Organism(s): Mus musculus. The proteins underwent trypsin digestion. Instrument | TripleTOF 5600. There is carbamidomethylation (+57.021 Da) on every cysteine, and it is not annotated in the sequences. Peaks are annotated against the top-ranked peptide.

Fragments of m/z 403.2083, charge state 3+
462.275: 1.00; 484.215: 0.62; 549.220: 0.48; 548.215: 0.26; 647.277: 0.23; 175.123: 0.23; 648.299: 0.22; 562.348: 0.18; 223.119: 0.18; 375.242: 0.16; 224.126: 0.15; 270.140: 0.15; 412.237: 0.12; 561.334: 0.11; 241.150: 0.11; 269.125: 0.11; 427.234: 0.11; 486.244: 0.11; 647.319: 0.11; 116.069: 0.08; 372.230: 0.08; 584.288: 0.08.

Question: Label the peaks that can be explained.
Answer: 175.12 = y1 | 375.24 = y3 | 462.28 = y4 | 561.33 = y5 | 548.22 = b4 | 647.28 = b5 | 223.12 = y4-NH3^2+ | 484.22 = b4-CH4SO

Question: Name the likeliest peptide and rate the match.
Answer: M(ox)REDVVSSIR
ID confidence: 99%

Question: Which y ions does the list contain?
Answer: y1, y3, y4 and y5.

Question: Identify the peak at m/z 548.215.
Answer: At m/z 548.215 the ion is b4, which denotes the first 4 residues (MRED), charge 1+.

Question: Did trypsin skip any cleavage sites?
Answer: 1; cleavage was missed after R2.